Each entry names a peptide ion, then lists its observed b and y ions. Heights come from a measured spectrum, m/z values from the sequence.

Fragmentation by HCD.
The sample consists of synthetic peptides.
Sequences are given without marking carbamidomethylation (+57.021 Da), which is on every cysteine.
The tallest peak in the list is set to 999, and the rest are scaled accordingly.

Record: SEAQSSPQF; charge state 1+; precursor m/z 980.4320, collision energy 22
	[815.35, 80] = b8
	[764.36, 70] = y7
	[693.32, 40] = y6
	[687.29, 20] = b7
	[590.24, 190] = b6
	[565.26, 70] = y5
	[503.21, 20] = b5
	[478.23, 140] = y4
	[416.18, 40] = b4
	[391.20, 999] = y3
	[294.14, 10] = y2

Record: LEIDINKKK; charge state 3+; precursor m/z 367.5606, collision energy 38
	[858.54, 20] = y7
	[745.46, 649] = y6
	[630.43, 320] = y5
	[517.35, 699] = y4
	[429.77, 30] = y7(2+)
	[403.30, 470] = y3
	[373.23, 140] = y6(2+)
	[315.72, 120] = y5(2+)
	[275.21, 999] = y2
	[259.18, 30] = y4(2+)
	[147.11, 519] = y1

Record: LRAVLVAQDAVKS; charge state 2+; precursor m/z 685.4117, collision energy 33
	[1136.68, 999] = b11
	[1100.63, 30] = y11
	[1037.61, 819] = b10
	[966.57, 759] = b9
	[930.53, 20] = y9
	[851.55, 130] = b8
	[817.44, 30] = y8
	[723.49, 330] = b7
	[718.37, 70] = y7
	[652.45, 619] = b6
	[647.34, 20] = y6
	[632.89, 30] = b12(2+)
	[568.84, 10] = b11(2+)
	[553.38, 180] = b5
	[519.31, 100] = b10(2+)
	[483.79, 400] = b9(2+)
	[440.30, 80] = b4
	[426.28, 110] = b8(2+)
	[404.25, 110] = y4
	[362.25, 100] = b7(2+)
	[341.23, 60] = b3
	[333.21, 110] = y3
	[326.73, 20] = b6(2+)
	[270.19, 60] = b2
	[234.14, 869] = y2

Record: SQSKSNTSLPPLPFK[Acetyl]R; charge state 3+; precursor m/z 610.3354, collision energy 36
	[1009.62, 10] = y8
	[933.46, 80] = b9
	[896.54, 779] = y7
	[820.38, 70] = b8
	[799.48, 969] = y6
	[733.35, 30] = b7
	[702.43, 170] = y5
	[632.30, 20] = b6
	[589.35, 969] = y4
	[518.26, 40] = b5
	[492.29, 50] = y3
	[448.77, 999] = y7(2+)
	[400.24, 120] = y6(2+)
	[351.72, 10] = y5(2+)
	[345.22, 10] = y2
	[303.13, 50] = b3
	[295.18, 170] = y4(2+)
	[216.10, 150] = b2
	[175.12, 70] = y1

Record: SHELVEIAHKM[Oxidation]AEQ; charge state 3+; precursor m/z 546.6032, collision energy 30
	[1072.51, 20] = y9
	[943.47, 30] = y8
	[879.46, 80] = b8
	[830.38, 90] = y7
	[808.42, 90] = b7
	[759.35, 150] = y6
	[746.37, 230] = b13(2+)
	[707.36, 410] = y12(2+)
	[695.34, 380] = b6
	[681.85, 60] = b12(2+)
	[646.33, 50] = b11(2+)
	[642.83, 140] = y11(2+)
	[622.29, 120] = y5
	[586.29, 90] = y10(2+)
	[572.81, 50] = b10(2+)
	[566.29, 190] = b5
	[536.76, 50] = y9(2+)
	[508.76, 40] = b9(2+)
	[494.19, 20] = y4
	[472.24, 80] = y8(2+)
	[467.22, 220] = b4
	[440.23, 40] = b8(2+)
	[415.69, 70] = y7(2+)
	[404.71, 20] = b7(2+)
	[380.18, 130] = y6(2+)
	[354.14, 340] = b3
	[348.17, 70] = b6(2+)
	[276.12, 30] = y2
	[225.10, 999] = b2
	[147.08, 619] = y1